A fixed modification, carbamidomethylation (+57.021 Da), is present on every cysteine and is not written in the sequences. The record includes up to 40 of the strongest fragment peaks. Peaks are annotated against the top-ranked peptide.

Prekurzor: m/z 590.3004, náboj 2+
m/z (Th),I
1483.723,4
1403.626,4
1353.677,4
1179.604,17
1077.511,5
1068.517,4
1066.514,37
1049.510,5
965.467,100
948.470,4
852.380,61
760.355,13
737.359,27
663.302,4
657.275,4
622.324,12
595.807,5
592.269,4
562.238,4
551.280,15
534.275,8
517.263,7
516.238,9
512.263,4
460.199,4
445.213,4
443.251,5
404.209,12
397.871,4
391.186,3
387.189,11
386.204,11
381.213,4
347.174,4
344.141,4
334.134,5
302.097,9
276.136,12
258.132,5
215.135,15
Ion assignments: [(215.135, "b2"), (276.136, "internal FQ"), (347.174, "internal AFQ"), (386.204, "y3-H2O"), (387.189, "y3-NH3"), (404.209, "y3"), (443.251, "b4"), (551.280, "y4"), (622.324, "y5"), (737.359, "y6"), (852.380, "y7"), (965.467, "y8"), (1066.514, "y9"), (1179.604, "precursor")]
Sequence: ITLDDAFQEK 99%
PTMs: none
Precursor mass error: +3.7 ppm
Intensity explained: 71%
Bonds covered: 7 of 9
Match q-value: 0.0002
Measured neutral mass: 1178.586 Da

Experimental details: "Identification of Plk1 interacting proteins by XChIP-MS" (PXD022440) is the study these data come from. This one is from Xenopus laevis. For digestion, trypsin was used. Mass spectrometer used: TripleTOF 4600.